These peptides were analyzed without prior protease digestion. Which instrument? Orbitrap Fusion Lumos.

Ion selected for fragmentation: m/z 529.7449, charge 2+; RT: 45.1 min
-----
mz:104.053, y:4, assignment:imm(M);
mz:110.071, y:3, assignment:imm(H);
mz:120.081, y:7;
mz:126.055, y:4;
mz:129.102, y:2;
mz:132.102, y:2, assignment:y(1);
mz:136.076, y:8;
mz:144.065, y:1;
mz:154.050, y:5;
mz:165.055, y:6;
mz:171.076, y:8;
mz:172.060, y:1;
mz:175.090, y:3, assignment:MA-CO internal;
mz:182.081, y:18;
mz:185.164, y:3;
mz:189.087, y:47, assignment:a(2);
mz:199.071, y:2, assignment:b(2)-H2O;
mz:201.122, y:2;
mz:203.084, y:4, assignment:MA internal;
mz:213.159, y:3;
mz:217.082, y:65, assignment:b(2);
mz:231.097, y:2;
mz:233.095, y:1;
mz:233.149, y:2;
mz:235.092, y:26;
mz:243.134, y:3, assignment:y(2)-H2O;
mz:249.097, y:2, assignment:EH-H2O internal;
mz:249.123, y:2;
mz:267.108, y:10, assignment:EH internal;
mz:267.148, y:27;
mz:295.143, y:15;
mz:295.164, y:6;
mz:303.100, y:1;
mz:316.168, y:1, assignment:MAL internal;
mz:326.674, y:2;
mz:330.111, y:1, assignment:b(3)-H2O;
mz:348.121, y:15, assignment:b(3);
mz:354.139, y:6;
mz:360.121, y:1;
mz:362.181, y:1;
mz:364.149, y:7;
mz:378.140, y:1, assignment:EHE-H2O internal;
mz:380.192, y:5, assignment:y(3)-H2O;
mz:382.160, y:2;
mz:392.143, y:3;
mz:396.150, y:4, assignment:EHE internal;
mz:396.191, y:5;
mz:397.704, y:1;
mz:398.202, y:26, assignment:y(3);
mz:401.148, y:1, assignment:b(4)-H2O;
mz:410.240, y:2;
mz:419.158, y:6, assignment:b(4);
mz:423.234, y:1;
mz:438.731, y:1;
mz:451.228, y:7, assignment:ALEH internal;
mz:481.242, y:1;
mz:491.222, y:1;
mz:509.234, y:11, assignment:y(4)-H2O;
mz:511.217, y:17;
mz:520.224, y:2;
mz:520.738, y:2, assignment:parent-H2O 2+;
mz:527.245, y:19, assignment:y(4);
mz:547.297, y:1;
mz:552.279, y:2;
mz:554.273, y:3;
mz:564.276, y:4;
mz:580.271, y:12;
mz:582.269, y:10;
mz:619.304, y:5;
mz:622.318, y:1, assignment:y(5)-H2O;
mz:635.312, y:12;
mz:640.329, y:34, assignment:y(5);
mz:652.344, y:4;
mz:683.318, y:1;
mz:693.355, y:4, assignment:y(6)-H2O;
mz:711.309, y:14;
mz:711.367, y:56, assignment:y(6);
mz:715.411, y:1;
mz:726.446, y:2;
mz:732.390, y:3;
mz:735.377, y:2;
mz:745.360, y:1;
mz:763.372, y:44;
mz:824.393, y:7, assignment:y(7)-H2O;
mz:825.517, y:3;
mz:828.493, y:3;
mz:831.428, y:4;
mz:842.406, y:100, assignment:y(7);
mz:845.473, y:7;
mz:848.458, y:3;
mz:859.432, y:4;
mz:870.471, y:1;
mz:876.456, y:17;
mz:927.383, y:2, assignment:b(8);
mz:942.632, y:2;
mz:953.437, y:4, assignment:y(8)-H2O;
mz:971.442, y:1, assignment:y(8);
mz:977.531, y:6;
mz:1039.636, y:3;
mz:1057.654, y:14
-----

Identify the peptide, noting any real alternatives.
1. SEMALEHEL - almost certain

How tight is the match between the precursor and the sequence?
+0.2 ppm, based on a calculated m/z of 529.7448.

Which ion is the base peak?
m/z 842.406 is assigned as y(7), that is, the last 7 residues (MALEHEL), charge 1+.